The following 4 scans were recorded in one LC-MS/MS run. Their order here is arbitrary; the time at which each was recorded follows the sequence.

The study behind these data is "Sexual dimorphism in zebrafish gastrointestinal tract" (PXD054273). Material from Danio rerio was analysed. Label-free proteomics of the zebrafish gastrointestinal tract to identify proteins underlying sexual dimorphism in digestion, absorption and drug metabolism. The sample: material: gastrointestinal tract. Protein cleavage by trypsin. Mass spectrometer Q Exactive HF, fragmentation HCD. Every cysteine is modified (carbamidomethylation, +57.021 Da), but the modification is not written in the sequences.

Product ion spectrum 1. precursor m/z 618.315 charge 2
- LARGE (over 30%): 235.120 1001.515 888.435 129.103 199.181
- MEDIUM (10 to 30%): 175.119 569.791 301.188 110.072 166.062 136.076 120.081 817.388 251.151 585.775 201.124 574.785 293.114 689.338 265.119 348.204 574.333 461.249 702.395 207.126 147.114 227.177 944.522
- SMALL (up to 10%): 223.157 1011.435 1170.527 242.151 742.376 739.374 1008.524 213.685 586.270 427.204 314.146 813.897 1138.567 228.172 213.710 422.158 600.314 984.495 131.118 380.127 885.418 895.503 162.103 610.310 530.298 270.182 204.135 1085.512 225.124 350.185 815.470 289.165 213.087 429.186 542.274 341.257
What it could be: {"PHLAQYVHDR": 0.99}
Marked peaks: 110.072 immonium H; 136.076 immonium Y; 175.119 y_1+; 207.126 a_2+; 223.157 int HL-CO; 235.120 b_2+; 251.151 int HL; 348.204 b_3+; 427.204 y_3+; 569.791 y_9++; 689.338 y_5+; 817.388 y_6+; 888.435 y_7+; 984.495 y_8-NH3+; 1001.515 y_8+; 1138.567 y_9+
Eluted at 31.3 min

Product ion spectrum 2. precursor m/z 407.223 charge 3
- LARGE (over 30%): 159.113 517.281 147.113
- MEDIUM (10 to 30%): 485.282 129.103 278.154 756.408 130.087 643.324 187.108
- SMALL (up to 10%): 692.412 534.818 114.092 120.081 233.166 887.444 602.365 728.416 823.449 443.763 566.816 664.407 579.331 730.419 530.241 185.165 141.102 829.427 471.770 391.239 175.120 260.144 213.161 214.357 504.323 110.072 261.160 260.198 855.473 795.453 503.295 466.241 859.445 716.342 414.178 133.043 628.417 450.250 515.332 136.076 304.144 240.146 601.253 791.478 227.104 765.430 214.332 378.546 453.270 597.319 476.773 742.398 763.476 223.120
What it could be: {"SVM[Oxidation]RPELIMK": 0.99}
Marked peaks: 129.103 y_1-H2O+; 130.087 y_1-NH3+; 147.113 y_1+; 159.113 a_2+; 187.108 b_2+; 227.104 int PE; 260.144 y_2-H2O+; 278.154 y_2+; 304.144 int M[Oxidation]R; 391.239 y_3+; 443.763 y_7++; 453.270 int PELI; 485.282 y_8-CH4SO++; 504.323 y_4+; 517.281 y_8++; 530.241 int M[Oxidation]RPE; 534.818 y_9-CH4SO++; 566.816 y_9++; 716.342 b_6+; 730.419 y_6+; 765.430 b_7-CH4SO+; 829.427 b_7+
Eluted at 23.1 min

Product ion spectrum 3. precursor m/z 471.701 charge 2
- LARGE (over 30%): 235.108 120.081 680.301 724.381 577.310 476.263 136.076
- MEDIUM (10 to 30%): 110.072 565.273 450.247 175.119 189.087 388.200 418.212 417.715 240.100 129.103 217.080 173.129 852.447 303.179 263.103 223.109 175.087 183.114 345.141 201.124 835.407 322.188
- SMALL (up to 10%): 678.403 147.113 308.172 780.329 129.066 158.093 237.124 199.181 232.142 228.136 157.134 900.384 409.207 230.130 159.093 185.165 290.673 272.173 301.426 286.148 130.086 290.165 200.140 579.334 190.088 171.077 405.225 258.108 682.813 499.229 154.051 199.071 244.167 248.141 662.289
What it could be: {"DFDDFAGR": 0.99}
Marked peaks: 120.081 immonium F; 158.093 y_1-NH3+; 175.119 y_1+; 232.142 y_2+; 235.108 a_2+; 263.103 b_2+; 286.148 y_3-NH3+; 303.179 y_3+; 450.247 y_4+; 565.273 y_5+; 662.289 y_6-H2O+; 680.301 y_6+
Eluted at 35.4 min

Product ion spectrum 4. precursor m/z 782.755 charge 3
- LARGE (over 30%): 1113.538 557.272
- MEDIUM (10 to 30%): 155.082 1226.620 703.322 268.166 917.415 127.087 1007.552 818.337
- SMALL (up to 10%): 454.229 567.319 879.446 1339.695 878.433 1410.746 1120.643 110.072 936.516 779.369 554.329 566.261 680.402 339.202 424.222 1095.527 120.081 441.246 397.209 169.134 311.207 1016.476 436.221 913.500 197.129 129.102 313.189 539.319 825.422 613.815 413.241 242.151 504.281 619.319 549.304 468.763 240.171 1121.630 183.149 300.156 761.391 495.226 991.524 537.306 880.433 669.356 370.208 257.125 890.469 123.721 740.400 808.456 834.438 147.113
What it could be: {"GPLADILQQALLPVVDHATCSK": 0.98}
Marked peaks: 110.072 immonium H; 127.087 a_2+; 129.102 y_1-H2O+; 147.113 y_1+; 155.082 b_2+; 169.134 int PV-CO; 197.129 int PV; 240.171 a_3+; 242.151 int LQ; 257.125 int QQ; 268.166 b_3+; 300.156 int LAD; 311.207 a_4+; 313.189 int QAL; 339.202 b_4+; 370.208 int LQQ; 397.209 int PLAD; 413.241 int LADI; 436.221 b_5-H2O+; 441.246 int LQQA; 454.229 b_5+; 495.226 y_4+; 539.319 a_6+; 549.304 b_6-H2O+; 557.272 y_10++; 566.261 y_5+; 567.319 b_6+; 613.815 y_11++; 619.319 int PVVDHA; 680.402 b_7+; 703.322 y_6+; 761.391 y_14-NH3++; 808.456 b_8+; 825.422 y_15-NH3++; 890.469 y_16++; 917.415 y_8+; 936.516 b_9+; 1007.552 b_10+; 1016.476 y_9+; 1095.527 y_10-H2O+; 1113.538 y_10+; 1120.643 b_11+; 1226.620 y_11+; 1339.695 y_12+; 1410.746 y_13+
Eluted at 76.5 min